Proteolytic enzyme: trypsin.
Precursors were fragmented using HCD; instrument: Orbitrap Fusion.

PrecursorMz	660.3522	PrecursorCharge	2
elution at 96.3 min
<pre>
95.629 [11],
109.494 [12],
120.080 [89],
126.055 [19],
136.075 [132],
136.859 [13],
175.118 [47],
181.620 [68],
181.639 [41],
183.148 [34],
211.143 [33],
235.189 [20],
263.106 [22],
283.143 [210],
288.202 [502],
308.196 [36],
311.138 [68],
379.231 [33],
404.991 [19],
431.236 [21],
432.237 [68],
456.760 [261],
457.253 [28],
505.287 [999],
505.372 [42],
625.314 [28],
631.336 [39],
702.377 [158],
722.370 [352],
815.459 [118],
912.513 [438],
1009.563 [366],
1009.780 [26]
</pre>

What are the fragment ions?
[(175.118, "y1 +R"), (288.202, "y2 +L"), (631.336, "y5 +VED"), (702.377, "y6 +A"), (815.459, "y7 +L"), (912.513, "y8 +P"), (456.760, "y8 2+"), (1009.563, "y9 +P"), (505.287, "y9 2+"), (311.138, "b2 +YF"), (283.143, "a2"), (183.148, "internal PL-CO"), (211.143, "internal PL"), (308.196, "internal PPL"), (379.231, "internal PPLA"), (625.314, "internal PLAVED"), (120.080, "immonium F"), (136.075, "immonium Y")]

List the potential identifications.
YFPPLAVEDLR
Chance of being right: 0.99